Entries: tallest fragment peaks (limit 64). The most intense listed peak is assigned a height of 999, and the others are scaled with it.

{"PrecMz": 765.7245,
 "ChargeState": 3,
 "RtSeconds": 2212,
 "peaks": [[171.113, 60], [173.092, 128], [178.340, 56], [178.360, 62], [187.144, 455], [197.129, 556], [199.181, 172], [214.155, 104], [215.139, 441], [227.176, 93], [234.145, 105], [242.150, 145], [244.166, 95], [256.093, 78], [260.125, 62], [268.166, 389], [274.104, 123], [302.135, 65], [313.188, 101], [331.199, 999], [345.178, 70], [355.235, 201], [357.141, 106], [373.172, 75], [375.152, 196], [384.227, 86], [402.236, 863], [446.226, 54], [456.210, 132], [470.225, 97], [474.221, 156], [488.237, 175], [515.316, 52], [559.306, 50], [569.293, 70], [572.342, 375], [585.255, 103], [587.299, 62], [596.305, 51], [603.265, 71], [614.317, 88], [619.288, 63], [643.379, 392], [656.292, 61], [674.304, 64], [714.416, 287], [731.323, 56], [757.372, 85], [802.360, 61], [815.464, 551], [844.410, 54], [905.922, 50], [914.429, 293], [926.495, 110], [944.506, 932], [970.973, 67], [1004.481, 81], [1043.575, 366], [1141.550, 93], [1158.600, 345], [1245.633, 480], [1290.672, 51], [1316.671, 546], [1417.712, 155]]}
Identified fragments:
- 199.181: a2
- 227.176: b2
- 244.166: y2
- 355.235: b3
- 619.288: y5
- 905.922: y16-NH3^2
- 914.429: y16^2
- 970.973: y17^2
- 1004.481: y9
- 1141.550: y10
Call: LIQLPTSC[Carbamidomethyl]QLHNASITNC[Carbamidomethyl]PK [0.90]
Modifications: carbamidomethylation on C8 and carbamidomethylation on C18
Calculated monoisotopic mass: 2294.1511 Da
Explained intensity: 10%
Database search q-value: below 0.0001
Probable second peptide in the scan: ITASDVETAAGIAPSK/2 at m/z 765.91, with b2 215.139, y2 234.145, y3 331.199, y4 402.236, b5 488.237, y5 515.316, y6 572.342, y7 643.379, y8 714.416, y9 815.464, y10 944.506, y11 1043.575, y12 1158.600, y13 1245.633, y14 1316.671, y15 1417.712

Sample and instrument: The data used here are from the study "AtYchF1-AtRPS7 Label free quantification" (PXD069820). Species: Arabidopsis thaliana. Protein digestion was performed with trypsin. The instrument in this experiment was Orbitrap Fusion Lumos; ions were fragmented by HCD.